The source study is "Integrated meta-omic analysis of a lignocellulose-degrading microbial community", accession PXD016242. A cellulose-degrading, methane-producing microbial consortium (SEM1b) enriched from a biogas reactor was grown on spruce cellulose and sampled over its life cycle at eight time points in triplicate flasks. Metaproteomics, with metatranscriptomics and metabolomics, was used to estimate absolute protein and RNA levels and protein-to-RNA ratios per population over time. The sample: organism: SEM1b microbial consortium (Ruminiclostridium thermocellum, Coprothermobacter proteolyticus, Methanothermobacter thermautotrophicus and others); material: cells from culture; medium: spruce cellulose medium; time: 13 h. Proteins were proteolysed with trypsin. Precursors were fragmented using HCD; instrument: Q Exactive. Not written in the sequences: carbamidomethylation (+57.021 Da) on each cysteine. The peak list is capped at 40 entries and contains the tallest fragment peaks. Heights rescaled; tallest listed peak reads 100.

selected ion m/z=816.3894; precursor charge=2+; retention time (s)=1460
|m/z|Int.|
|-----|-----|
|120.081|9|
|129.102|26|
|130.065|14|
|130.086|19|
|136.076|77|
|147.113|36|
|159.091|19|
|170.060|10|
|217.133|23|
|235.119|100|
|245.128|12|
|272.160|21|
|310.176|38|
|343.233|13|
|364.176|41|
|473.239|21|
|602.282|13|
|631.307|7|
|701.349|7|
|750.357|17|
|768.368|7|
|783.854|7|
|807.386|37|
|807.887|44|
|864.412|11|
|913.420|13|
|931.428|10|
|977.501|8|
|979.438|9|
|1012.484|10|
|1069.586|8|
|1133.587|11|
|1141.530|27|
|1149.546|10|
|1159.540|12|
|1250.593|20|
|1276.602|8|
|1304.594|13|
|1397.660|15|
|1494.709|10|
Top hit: HPFTGIDYIN[+0.9840]YYK, probability 99%
Theoretical neutral mass: 1630.7668 Da; Precursor mass error: -1.5 ppm; Bonds covered: 10 of 12; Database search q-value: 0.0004; Protein match: F420-0:Gamma-glutamyl ligase (SAMN05660923_02131, A0A1H3ATD7); Taxon: Tepidimicrobium xylanilyticum; Measured neutral mass: 1630.764 Da; Order not shown by the fragments: G5-I6, I9-N10
Marked peaks: 120.081 [Imm-F]; 129.102 [y1-H2O]; 130.086 [y1-NH3]; 136.076 [Imm-Y]; 147.113 [y1]; 217.133 [int. PF-CO]; 235.119 [b2]; 245.128 [int. PF]; 272.160 [int. TGI]; 310.176 [y2]; 364.176 [b3-H2O]; 473.239 [y3]; 631.307 [int. PFTGID]; 701.349 [y5]; 750.357 [b7-H2O]; 768.368 [b7]; 807.386 [parent-H2O^2]; 807.887 [parent-H2O^2 13C]; 864.412 [y6]; 913.420 [b8-H2O]; 931.428 [b8]; 979.438 [y7]; 1141.530 [b10-H2O]; 1149.546 [y9]; 1159.540 [b10]; 1250.593 [y10]; 1304.594 [b11-H2O]; 1397.660 [y11]; 1494.709 [y12]